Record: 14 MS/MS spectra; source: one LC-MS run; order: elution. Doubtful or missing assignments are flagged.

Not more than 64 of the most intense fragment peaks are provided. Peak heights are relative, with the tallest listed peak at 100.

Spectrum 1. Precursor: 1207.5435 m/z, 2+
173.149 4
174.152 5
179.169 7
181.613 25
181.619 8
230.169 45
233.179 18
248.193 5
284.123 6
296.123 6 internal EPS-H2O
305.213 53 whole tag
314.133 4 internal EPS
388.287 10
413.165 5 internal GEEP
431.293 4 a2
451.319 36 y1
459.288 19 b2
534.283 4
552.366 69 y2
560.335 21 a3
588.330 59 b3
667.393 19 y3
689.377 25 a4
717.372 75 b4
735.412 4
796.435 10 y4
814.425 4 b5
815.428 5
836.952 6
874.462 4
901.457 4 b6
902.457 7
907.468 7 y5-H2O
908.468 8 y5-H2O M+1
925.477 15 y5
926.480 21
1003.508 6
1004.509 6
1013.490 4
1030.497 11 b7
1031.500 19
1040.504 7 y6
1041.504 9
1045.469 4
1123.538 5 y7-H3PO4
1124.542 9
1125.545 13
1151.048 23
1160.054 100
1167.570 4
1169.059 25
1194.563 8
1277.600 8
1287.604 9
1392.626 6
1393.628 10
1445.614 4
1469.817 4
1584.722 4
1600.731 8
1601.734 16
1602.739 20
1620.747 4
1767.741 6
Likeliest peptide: [TMTpro]-PGEEPSEYT[Phospho]DEEDTK[TMTpro]
Posterior probability: 0.90
Next best: [TMTpro]-PGEEPSEY[Phospho]TDEEDTK[TMTpro], 0.05
These differ only in where the modification sits.
Formula: C87[13C]14H155N18[15N]4O43P
Error: +0.7 ppm
Intensity explained: 48%
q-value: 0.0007
Order taken from the database: P1-G2, Y8-T9

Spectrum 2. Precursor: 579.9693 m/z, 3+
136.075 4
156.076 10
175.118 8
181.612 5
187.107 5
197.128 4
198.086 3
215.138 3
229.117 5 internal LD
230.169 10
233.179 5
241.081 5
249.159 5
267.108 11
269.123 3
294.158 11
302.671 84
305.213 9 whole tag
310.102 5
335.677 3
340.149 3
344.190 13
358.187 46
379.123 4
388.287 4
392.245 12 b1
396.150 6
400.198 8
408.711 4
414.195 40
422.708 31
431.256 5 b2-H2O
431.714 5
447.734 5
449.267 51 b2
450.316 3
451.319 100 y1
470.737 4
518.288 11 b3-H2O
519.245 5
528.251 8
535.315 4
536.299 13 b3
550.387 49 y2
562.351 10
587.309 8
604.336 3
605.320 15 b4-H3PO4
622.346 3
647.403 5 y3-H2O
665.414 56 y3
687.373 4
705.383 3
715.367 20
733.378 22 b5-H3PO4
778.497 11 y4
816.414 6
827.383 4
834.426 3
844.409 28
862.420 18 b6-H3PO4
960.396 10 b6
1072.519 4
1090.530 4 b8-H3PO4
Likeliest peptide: [TMTpro]-SGSS[Phospho]QELDVK[TMTpro]
Posterior probability: 0.98
Formula: C58[13C]14H123N14[15N]4O28P
Error: +1.0 ppm
Intensity explained: 45%
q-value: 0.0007
Order taken from the database: S4-E6

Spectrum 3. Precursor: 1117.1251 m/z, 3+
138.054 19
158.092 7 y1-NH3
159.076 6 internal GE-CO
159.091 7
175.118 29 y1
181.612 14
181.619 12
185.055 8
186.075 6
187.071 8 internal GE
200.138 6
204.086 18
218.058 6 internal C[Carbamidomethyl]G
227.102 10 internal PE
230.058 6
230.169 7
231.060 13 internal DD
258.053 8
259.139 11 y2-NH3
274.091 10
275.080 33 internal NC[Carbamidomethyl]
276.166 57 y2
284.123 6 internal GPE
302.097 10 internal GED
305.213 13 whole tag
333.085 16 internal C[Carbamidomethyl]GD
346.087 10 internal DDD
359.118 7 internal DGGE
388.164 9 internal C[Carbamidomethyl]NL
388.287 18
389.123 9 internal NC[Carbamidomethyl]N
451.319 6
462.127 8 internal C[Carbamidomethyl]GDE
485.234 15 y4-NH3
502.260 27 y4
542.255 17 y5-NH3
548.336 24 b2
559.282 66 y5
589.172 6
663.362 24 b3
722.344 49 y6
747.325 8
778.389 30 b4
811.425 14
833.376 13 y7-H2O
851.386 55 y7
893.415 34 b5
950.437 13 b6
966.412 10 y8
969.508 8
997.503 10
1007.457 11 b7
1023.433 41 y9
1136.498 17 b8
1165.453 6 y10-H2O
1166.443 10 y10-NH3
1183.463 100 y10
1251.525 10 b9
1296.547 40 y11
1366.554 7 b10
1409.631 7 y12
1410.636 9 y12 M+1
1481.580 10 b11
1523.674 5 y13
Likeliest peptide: DK[TMTpro]DDDGGEDDDANC[Carbamidomethyl]NLIC[Carbamidomethyl]GDEYGPETR
Posterior probability: 0.99
Formula: C126[13C]7H202N36[15N]2O59S2
Error: -1.7 ppm
Intensity explained: 83%
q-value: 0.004
Order taken from the database: D1-K2, A12-C14, P24-E25

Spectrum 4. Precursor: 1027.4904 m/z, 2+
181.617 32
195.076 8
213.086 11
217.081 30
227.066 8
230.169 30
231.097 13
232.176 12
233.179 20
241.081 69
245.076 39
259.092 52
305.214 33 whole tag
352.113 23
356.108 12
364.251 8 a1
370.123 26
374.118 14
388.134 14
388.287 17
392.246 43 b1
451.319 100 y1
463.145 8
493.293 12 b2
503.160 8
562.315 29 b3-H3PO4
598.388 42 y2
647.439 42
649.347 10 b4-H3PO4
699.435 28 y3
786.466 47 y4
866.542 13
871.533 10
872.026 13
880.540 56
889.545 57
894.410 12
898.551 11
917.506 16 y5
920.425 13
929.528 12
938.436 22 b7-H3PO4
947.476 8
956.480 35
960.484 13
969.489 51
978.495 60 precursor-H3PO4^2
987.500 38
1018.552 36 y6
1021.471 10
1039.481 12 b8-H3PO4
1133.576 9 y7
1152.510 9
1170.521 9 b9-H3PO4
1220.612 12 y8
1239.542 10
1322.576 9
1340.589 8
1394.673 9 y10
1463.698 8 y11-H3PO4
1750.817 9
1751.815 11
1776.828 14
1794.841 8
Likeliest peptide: [TMTpro]-STS[Phospho]SSSDTMSTFK[TMTpro]
Posterior probability: 0.90
Formula: C70[13C]14H139N16[15N]4O34PS
Error: +4.4 ppm
Intensity explained: 37%
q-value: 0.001
Order taken from the database: none

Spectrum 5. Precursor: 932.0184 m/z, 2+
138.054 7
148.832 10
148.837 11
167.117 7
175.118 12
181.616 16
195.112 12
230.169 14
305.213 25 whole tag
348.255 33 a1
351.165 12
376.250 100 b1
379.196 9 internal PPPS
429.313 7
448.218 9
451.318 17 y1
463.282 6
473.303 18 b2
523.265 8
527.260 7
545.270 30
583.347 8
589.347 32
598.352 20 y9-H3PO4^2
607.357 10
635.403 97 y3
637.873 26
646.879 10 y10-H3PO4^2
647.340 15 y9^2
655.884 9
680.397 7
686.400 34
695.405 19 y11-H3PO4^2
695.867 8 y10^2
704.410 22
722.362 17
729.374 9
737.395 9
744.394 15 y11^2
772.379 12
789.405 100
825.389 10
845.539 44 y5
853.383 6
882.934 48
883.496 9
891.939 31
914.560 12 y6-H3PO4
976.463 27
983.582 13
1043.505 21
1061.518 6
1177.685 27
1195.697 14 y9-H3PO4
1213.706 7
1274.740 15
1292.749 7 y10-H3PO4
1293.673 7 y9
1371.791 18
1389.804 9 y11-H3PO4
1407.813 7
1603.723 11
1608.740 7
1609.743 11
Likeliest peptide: [TMTpro]-APPPPSS[Phospho]PLPSK[TMTpro]
Posterior probability: 0.95
Next best: [TMTpro]-APPPPS[Phospho]SPLPSK[TMTpro], 0.05
These differ only in where the modification sits.
Formula: C70[13C]14H138N15[15N]4O25P
Error: +1.2 ppm
Intensity explained: 39%
Order taken from the database: P4-S7, P8-L9, P10-S11

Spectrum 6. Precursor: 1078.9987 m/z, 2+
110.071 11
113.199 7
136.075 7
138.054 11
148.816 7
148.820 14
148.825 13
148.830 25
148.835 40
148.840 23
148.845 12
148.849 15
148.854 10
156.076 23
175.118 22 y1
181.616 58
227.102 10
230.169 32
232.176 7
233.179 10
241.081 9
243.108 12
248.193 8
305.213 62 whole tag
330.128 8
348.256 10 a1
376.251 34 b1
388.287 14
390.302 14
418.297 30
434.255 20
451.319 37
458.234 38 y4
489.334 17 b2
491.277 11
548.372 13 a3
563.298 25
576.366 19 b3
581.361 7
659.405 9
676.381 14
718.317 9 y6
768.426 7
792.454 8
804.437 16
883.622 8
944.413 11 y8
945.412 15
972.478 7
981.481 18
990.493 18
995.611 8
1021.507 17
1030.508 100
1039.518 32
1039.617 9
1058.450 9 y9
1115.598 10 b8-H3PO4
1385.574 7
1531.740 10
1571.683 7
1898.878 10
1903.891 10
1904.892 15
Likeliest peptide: [TMTpro]-ALSVS[Phospho]QENPEMEGPER
Posterior probability: 0.95
Formula: C80[13C]7H143N22[15N]2O35PS
Error: +2.2 ppm
Intensity explained: 22%
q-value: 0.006
Order taken from the database: V4-E7, P9-E10, M11-E12, G13-E15

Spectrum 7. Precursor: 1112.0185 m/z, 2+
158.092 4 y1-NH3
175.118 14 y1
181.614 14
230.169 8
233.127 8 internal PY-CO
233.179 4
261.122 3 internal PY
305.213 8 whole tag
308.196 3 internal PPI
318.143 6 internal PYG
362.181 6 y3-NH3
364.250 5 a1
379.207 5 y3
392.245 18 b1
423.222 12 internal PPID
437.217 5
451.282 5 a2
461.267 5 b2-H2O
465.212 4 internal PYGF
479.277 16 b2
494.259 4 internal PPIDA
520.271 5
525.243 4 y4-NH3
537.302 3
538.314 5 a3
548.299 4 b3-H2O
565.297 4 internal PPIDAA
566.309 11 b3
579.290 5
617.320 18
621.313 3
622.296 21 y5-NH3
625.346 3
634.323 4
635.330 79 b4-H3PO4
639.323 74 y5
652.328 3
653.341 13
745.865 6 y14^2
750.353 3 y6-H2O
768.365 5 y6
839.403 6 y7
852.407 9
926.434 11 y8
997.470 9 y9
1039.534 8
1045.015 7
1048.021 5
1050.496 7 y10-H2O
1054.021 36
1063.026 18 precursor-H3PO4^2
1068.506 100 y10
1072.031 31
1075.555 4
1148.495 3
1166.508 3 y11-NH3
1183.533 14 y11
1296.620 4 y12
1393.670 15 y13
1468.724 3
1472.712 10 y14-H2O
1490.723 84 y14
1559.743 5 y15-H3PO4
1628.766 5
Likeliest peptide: [TMTpro]-SSSS[Phospho]PPIDAASAEPYGFR
Posterior probability: 0.99
Formula: C88[13C]7H145N22[15N]2O35P
Error: +0.3 ppm
Intensity explained: 76%
Order taken from the database: P14-Y15, G16-F17

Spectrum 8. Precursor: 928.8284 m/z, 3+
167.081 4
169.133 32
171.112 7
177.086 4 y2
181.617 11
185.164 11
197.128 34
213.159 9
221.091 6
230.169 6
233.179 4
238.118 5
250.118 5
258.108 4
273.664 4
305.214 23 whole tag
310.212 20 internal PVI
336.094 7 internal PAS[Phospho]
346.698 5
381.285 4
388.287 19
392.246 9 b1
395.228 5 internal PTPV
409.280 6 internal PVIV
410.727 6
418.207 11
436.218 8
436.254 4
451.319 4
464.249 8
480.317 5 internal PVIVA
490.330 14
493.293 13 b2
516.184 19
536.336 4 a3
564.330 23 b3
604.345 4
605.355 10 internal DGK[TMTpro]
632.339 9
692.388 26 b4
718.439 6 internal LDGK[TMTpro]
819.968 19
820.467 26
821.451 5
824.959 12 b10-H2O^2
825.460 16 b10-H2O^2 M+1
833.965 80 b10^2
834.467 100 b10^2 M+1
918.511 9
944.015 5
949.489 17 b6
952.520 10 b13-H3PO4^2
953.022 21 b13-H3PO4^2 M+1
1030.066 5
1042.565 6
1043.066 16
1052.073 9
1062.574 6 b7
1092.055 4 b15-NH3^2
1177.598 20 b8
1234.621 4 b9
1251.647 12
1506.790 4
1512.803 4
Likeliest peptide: [TMTpro]-STAQQELDGK[TMTpro]PAS[Phospho]PTPVIVAS
Posterior probability: 0.90
Next best: [TMTpro]-STAQQELDGK[TMTpro]PASPT[Phospho]PVIVAS, 0.05
These differ only in where the modification sits.
Formula: C106[13C]14H201N26[15N]4O42P
Error: +1.1 ppm
Intensity explained: 54%
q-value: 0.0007
Order taken from the database: Q5-E6, P11-V19, A20-S21

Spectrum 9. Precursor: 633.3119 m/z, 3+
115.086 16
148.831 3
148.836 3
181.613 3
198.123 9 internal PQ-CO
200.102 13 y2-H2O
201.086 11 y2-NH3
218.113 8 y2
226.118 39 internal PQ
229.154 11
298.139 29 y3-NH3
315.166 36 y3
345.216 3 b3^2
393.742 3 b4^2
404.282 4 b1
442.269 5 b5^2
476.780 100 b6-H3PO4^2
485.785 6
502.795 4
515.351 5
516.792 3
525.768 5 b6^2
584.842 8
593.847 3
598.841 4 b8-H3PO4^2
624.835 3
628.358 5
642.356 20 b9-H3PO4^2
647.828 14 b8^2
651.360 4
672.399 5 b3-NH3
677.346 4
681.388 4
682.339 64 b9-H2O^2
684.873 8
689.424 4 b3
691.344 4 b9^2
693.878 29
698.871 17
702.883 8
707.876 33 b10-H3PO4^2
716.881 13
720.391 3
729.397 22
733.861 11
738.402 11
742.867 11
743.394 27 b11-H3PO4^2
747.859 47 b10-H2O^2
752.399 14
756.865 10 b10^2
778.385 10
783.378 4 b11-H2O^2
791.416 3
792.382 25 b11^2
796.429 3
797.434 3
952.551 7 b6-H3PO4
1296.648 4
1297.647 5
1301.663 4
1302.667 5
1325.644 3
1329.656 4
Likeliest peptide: [TMTpro]-VERPPS[Phospho]PFSMAPQA
Posterior probability: 0.99
Formula: C75[13C]7H130N19[15N]2O26PS
Error: +0.5 ppm
Intensity explained: 66%
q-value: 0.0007
Order taken from the database: E2-R3, P7-F8, Q13-A14

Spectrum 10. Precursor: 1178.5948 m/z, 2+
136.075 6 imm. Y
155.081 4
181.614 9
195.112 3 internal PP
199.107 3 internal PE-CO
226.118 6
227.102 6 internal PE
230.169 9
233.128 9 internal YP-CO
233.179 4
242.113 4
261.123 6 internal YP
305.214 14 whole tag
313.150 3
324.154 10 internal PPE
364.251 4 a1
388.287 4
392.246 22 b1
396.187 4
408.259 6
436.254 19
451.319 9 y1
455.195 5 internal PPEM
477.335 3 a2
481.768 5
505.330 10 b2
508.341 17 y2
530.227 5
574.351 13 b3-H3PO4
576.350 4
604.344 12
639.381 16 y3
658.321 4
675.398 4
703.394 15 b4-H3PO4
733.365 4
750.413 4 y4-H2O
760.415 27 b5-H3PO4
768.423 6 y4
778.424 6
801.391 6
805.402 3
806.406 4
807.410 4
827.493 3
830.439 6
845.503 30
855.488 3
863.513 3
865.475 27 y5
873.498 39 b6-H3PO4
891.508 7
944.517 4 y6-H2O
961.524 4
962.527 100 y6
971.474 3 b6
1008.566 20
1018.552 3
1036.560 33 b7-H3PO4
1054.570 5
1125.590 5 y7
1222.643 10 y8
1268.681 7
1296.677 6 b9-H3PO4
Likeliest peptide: [TMTpro]-SLS[Phospho]EGLYPYPPEMGK[TMTpro]
Posterior probability: 0.99
Formula: C92[13C]14H165N18[15N]4O33PS
Error: +1.3 ppm
Intensity explained: 66%
Order taken from the database: S3-L6

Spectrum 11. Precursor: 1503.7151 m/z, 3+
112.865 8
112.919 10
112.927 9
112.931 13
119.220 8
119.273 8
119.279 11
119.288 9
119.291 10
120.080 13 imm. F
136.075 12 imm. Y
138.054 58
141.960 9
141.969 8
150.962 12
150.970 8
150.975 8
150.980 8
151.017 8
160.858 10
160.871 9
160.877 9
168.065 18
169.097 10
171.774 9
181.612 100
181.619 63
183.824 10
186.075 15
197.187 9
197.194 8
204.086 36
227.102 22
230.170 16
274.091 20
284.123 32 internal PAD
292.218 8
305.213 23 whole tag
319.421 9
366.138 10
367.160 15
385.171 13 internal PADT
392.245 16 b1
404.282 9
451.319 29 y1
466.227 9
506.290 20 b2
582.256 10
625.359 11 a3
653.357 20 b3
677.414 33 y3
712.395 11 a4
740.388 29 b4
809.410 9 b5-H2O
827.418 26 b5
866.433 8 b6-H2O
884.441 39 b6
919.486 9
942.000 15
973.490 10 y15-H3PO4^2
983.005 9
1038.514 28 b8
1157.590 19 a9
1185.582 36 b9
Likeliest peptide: [TMTpro]-SNFSSGPGFPEYGYPADTVWPAM[Oxidation]EQVSSRPTS[Phospho]PEK[TMTpro] via the M+2 peak
Posterior probability: 0.65
Next best: [TMTpro]-SNFSSGPGFPEYGYPADTVWPAM[Oxidation]EQVSSRPT[Phospho]SPEK[TMTpro] via the M+2 peak, 0.10; [TMTpro]-SNFSSGPGFPEYGYPADTVWPAM[Oxidation]EQVSS[Phospho]RPTSPEK[TMTpro] via the M+2 peak, 0.05; [TMTpro]-SNFSSGPGFPEYGYPADTVWPAM[Oxidation]EQVS[Phospho]SRPTSPEK[TMTpro] via the M+2 peak, 0.05
These differ only in where the modification sits.

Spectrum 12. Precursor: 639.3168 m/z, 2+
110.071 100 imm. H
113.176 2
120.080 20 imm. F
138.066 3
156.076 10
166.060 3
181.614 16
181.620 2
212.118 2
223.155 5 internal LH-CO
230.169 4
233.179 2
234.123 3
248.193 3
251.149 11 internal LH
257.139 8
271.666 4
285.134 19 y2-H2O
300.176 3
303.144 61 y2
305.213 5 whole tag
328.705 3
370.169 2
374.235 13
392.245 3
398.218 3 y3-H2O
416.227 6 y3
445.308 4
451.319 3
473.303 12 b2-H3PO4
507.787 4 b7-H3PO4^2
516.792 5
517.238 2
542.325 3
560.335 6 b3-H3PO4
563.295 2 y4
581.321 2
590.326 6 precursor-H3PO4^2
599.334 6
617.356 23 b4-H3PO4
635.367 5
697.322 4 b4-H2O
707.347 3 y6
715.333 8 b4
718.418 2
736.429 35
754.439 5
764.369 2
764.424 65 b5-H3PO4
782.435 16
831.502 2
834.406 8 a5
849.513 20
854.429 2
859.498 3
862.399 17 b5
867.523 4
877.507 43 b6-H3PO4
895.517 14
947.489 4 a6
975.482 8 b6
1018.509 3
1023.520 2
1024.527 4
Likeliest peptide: [TMTpro]-S[Phospho]VSGFLHF
Posterior probability: 0.98
Formula: C51[13C]7H86N11[15N]2O17P
Error: +1.0 ppm
Intensity explained: 66%
Order taken from the database: S1-V2, S3-G4, H7-F8

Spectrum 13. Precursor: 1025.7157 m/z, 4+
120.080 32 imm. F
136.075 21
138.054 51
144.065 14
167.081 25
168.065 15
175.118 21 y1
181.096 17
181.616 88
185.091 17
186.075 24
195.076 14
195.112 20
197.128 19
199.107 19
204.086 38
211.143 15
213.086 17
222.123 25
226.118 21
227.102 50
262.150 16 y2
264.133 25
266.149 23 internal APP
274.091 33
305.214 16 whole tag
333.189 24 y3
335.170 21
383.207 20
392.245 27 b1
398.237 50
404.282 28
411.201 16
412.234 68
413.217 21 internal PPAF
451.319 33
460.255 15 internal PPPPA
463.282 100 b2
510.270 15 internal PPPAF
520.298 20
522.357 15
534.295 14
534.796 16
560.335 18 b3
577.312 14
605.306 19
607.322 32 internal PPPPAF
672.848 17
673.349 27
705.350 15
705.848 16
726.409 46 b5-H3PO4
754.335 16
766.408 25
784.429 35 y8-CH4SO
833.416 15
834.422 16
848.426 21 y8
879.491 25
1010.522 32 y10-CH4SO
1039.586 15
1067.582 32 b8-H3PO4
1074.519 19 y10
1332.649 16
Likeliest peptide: [TMTpro]-SAPPS[Phospho]PPFPPPPAFPELAAC[Carbamidomethyl]T[Phospho]PPAS[Phospho]PEPM[Oxidation]SALASR
Posterior probability: 0.90
Formula: C169[13C]7H271N40[15N]2O60P3S2
Error: +1.5 ppm
Intensity explained: 33%
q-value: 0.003
Order taken from the database: P4-S25, P26-E27, P28-L32

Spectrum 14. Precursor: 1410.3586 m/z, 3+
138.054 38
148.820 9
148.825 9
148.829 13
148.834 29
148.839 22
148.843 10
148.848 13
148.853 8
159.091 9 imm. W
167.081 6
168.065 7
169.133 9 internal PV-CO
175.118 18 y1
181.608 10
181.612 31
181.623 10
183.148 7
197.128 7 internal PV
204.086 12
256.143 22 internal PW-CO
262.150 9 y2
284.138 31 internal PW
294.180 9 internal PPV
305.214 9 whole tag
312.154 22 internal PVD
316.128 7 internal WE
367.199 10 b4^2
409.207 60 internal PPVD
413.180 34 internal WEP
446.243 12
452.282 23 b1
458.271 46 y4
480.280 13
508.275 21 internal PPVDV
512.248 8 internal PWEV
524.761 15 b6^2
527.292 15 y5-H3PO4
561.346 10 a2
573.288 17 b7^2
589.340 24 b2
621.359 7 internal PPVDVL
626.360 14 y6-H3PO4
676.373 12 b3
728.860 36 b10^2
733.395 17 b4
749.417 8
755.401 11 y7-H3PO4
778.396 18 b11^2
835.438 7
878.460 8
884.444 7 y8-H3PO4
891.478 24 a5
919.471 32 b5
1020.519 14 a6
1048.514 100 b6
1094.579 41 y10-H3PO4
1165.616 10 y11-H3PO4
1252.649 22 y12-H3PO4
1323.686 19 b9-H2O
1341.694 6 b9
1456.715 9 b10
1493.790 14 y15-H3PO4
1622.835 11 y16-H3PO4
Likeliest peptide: [TMTpro]-FHSGWEPPVDVLQEAPWEVEGLASAPIEEVS[Phospho]PVSR via the M+1 peak
Posterior probability: 0.99
Formula: C183[13C]7H285N44[15N]2O61P
Intensity explained: 75%
Order taken from the database: P8-V9, L12-S31, P32-V33

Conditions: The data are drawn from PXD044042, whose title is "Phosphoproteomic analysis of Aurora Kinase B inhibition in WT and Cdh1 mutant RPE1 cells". Organism: Homo sapiens. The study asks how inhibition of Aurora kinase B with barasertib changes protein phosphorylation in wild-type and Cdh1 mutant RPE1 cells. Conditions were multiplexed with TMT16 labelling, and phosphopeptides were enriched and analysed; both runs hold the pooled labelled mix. The proteins had been digested by trypsin. The instrument was Orbitrap Eclipse, and the fragmentation method was HCD.